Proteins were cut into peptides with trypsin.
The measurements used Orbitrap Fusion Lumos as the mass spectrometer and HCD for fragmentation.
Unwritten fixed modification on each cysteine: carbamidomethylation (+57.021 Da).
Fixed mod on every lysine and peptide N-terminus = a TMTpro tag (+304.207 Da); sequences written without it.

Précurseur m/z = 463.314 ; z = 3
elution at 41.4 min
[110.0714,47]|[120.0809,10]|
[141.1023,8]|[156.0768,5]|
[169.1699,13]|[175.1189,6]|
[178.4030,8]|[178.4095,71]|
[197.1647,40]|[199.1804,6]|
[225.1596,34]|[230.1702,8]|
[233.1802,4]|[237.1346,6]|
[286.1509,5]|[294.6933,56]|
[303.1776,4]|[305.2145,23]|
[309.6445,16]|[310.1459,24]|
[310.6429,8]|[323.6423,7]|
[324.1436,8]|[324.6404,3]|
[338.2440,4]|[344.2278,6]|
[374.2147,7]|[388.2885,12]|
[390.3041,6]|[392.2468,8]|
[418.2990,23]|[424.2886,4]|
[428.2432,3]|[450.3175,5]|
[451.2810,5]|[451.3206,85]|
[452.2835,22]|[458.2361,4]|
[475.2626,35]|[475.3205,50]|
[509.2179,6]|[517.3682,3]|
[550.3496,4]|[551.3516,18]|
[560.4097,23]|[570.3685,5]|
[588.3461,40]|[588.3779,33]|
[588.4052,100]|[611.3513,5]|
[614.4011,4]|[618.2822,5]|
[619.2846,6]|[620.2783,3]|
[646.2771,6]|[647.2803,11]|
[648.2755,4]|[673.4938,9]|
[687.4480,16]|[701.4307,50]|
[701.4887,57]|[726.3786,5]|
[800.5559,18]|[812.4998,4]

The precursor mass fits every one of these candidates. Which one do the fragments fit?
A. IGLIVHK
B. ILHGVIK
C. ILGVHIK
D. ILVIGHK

Answer: A
Matched ions (b and y): 10 for A, 2 for B, 3 for C and 5 for D.

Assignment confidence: firm
Fragment assignments: 110.0714 imm H | 237.1346 int VH | 294.6933 y2++ | 305.2145 intact tag | 344.2278 y3++ | 390.3041 a1 | 418.2990 b1 | 451.3206 y1 | 475.3205 b2 | 560.4097 a3 | 570.3685 y2-H2O | 588.3779 y2 | 588.4052 b3 | 673.4938 a4 | 687.4480 y3 | 701.4887 b4 | 800.5559 b5